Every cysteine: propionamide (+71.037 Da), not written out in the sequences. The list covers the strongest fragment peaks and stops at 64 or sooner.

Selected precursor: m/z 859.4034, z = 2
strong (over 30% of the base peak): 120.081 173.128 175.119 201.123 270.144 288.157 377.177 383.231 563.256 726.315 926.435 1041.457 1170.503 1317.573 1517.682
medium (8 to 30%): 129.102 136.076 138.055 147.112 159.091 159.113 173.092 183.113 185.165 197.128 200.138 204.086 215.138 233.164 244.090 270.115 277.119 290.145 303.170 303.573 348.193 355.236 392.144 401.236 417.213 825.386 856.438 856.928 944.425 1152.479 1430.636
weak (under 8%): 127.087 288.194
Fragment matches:
| m/z | ion |
|---|---|
| 175.119 | y1 +R |
| 290.145 | y2 +D |
| 377.177 | y3 +S |
| 563.256 | y4 +W |
| 726.315 | y5 +Y |
| 825.386 | y6 +V |
| 926.435 | y7 +T |
| 1041.457 | y8 +D |
| 1170.503 | y9 +E |
| 1317.573 | y10 +F |
| 1517.682 | y12 +SL |
| 201.123 | b2 +SI |
| 288.157 | b3 +S |
| 401.236 | b4 +L |
| 183.113 | b2-H2O |
| 270.144 | b3-H2O |
| 383.231 | b4-H2O |
| 173.128 | a2 |
| 277.119 | int FE |
| 348.193 | int SLF |
| 392.144 | int FED |
| 120.081 | F immonium |
| 136.076 | Y immonium |
| 159.091 | W immonium |
Peptide candidates:
  SISLFEDTVYWSDR - 0.99
PTMs: none | Precursor mass error: -4.2 ppm | Backbone bonds with an ion: 12 of 13 | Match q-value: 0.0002 | Source protein: Low-density lipoprotein receptor-related protein 2 (LRP2, F1N6H1) | Position in protein: 1647-1660 | Organism: Bos taurus | Neutral mass: 1716.792 Da | Cleavage: one end was not made by the enzyme

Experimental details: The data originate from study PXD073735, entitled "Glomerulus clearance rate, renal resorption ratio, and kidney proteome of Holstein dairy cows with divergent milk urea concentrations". The material is from Bos taurus. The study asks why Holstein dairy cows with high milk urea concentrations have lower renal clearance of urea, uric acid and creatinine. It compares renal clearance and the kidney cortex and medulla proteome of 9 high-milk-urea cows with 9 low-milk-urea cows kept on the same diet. Experimental condition: strain: German Holstein; material: kidney cortex and medulla; medium: total mixed ration, 15% crude protein. Digestion enzyme: trypsin. MS used: Q Exactive HF.